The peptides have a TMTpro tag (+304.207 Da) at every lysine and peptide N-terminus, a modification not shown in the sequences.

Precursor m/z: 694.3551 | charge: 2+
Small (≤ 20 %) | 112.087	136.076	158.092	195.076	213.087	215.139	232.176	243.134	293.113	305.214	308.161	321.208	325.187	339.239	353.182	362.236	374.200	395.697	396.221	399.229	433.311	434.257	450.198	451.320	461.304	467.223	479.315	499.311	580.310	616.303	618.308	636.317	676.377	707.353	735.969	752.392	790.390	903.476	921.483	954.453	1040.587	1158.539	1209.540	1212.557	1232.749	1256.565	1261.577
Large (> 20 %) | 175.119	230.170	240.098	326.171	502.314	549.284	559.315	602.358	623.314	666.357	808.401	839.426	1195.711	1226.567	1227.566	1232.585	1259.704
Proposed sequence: EDSATLYER
Reliability: 99%
Formula: C53[13C]7H95N13[15N]2O22 | Calculated mass: 1386.6952 Da | Bond coverage: 7 of 8 | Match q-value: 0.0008 | Organism: Mus musculus | Observed mass: 1386.696 Da | Stretches of unproven order: Y7-E8
Assigned peaks:
* 175.119 = y1
* 467.223 = y3
* 580.310 = y4
* 752.392 = y6
* 839.426 = y7
* 954.453 = y8
* 434.257 = b1
* 549.284 = b2
* 636.317 = b3
* 707.353 = b4
* 808.401 = b5
* 921.483 = b6
* 158.092 = y1-17
* 450.198 = y3-17
* 618.308 = b3-18
* 790.390 = b5-18
* 903.476 = b6-18
* 112.087 = immonium R-17
* 136.076 = immonium Y
* 305.214 = tag ion

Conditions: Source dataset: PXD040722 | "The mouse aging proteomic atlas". The sample was sourced from Mus musculus. Tissue pulverised in liquid nitrogen; whole-tissue lysate in Laemmli buffer or low-soluble fraction after SDS/water washes; S-Trap trypsin digestion, TMT16plex labelling, high-pH RP fractionation; nano-LC C18 on Orbitrap Fusion Lumos, positive DDA. Experimental condition: strain: C57BL/6J; genotype: wild type; mixed in run: ages 6, 15, 24 and 30 months. Proteolysis was carried out with trypsin. Mass spectrometer used: Orbitrap Fusion Lumos.